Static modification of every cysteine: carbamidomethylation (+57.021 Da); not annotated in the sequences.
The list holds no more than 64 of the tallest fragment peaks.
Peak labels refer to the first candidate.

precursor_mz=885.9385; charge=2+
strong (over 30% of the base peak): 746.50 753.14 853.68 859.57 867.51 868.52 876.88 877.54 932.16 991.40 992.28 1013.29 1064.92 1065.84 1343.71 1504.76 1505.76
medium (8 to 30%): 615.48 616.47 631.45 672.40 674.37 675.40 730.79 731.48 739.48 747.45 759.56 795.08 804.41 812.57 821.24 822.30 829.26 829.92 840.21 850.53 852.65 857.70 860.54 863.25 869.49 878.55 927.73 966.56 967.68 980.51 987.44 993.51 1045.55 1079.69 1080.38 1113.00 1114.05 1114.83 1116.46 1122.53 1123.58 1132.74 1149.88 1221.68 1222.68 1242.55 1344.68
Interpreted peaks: 672.40 (y_11²⁺) | 675.40 (y_5) | 746.50 (y_6) | 747.45 (y_6 M+1) | 859.57 (y_7) | 860.54 (y_7 M+1) | 876.88 (prec-H2O²⁺) | 1045.55 (y_8) | 1132.74 (y_9) | 1343.71 (y_11) | 1344.68 (y_11 M+1)
Rank 1: QNANPNSWIACVQLR (very high, 99%)
Modifications: only the fixed ones | Calculated mass: 1769.8631 Da | Precursor error: -0.4 ppm | Explained intensity: 18% | Bonds covered: 6 of 14 | Taxon: Chlamydomonas reinhardtii | Precursor neutral mass: 1769.862 Da

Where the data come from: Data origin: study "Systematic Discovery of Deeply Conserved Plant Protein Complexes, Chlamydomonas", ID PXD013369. Organism of origin: Chlamydomonas reinhardtii. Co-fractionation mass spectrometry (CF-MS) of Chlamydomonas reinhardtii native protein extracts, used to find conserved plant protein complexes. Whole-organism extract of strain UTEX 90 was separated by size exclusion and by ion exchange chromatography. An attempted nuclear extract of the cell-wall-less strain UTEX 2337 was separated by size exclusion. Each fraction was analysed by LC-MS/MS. Sample conditions: run type: fraction series; material: whole cells; fraction: 50. Protein digestion was performed with trypsin. Precursors were fragmented using CID. Fragment m/z values are accurate only to about 0.5.